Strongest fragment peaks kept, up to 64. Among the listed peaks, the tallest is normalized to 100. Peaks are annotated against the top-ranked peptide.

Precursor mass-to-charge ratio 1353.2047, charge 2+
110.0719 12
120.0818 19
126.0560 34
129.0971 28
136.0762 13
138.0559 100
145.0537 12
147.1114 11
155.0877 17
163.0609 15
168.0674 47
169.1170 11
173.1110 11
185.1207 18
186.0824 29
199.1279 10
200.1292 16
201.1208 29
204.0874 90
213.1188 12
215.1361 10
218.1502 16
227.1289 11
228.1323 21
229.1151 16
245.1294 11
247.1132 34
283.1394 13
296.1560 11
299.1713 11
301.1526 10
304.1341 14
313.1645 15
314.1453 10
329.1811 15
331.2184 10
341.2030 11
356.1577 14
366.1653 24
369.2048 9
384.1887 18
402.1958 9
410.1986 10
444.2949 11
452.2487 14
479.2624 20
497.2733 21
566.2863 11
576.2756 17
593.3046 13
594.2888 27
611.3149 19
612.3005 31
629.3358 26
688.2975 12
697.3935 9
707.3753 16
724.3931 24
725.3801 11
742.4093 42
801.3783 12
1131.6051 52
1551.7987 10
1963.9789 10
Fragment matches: y1 = 147.1114, y2 = 218.1502, y10 = 1131.6051, y14 = 1551.7987, y18 = 1963.9789, b4 = 301.1526, b5 = 402.1958, b7 = 629.3358, b8 = 742.4093, y2-17 = 201.1208, b4-18 = 283.1394, b5-18 = 384.1887, b6-18 = 497.2733, b7-18 = 611.3149, b7-17 = 612.3005, b8-18 = 724.3931, b8-17 = 725.3801, int GQL = 299.1713, int TLN = 329.1811, int PEEFGQ = 688.2975, imm(F) = 120.0818, imm(Y) = 136.0762
Sequence: AGATTLNIPDTVGYTVPEEFGQLIAK
Estimated confidence: strong
Close rivals: nothing close
Modifications: none
Theoretical neutral mass: 2704.3960 Da
Cleavages seen: 8 of 25
Observed mass: 2704.395 Da
Residues the ladder does not order: A1-T4, L6-N7, P9-V12, G13-V16, P17-I24

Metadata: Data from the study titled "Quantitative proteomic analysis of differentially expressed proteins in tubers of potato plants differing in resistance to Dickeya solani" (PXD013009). Organism(s): Solanum tuberosum. The protein sample was treated with trypsin for digestion. Instrument: Q Exactive.